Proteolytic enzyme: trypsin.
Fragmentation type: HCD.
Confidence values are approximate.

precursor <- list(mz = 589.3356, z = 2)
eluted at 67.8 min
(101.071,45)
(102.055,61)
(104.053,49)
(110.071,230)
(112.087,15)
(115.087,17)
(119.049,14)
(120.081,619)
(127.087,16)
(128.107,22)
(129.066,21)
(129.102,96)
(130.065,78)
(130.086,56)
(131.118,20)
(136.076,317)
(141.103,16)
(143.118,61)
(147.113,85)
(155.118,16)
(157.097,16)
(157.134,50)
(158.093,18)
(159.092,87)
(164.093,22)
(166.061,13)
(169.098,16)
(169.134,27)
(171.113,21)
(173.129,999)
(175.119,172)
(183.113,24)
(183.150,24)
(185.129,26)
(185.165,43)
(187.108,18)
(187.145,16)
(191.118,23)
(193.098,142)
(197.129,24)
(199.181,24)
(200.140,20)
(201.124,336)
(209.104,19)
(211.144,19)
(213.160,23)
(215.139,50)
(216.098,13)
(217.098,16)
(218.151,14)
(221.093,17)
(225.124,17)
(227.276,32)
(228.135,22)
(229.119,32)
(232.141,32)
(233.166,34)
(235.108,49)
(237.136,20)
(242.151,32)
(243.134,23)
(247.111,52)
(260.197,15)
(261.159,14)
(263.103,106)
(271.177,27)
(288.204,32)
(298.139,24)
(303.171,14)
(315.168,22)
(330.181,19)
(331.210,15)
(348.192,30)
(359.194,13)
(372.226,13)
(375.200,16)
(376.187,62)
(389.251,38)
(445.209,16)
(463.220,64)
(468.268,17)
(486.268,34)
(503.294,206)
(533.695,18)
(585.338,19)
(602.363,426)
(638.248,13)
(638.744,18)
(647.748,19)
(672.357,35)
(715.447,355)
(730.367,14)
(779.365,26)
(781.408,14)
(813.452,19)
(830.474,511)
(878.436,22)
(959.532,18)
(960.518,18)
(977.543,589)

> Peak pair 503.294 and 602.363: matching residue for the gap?
Measured gap 99.069 versus residue mass 99.068: a match to valine (V).

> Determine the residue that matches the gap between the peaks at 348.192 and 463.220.
Here the gap is 115.028, a match for aspartate (D) with its residue mass of 115.027.

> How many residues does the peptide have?
It contains 10 residues.

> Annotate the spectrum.
  173.129 a2
  120.081 F immonium
  977.543 y8
  830.474 y7
  602.363 y5
  715.447 y6
  201.124 b2
  503.294 y4
  175.119 y1
  263.103 int. FD
  463.220 b4
  376.187 int. LFD
  215.139 int. TI
  235.108 int. FD-CO
  185.165 int. IV-CO
  389.251 y3
  486.268 y4-NH3
  233.166 int. LF-CO
  288.204 y2
  229.119 int. DI
  348.192 b3
  271.177 y2-NH3
  183.113 b2-H2O
  197.129 int. TI-H2O
  213.160 int. IV
  315.168 int. VNT
  330.181 b3-H2O
  813.452 y7-NH3
  585.338 y5-NH3
  959.532 y8-H2O
  158.093 y1-NH3
  960.518 y8-NH3
  445.209 b4-H2O
  187.145 int. TI-CO
  112.087 R-NH3 immonium
  261.159 int. LF
  372.226 y3-NH3
  216.098 int. NT

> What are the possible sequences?
SLFDIVNTIR
Confidence: 99%
Also possible: none

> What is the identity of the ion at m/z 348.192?
m/z: 348.192 | Ion: b3 | Description: the first 3 residues (SLF), charge 1+

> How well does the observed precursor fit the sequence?
Theoretical m/z = 589.3324, thus error = +5.4 ppm.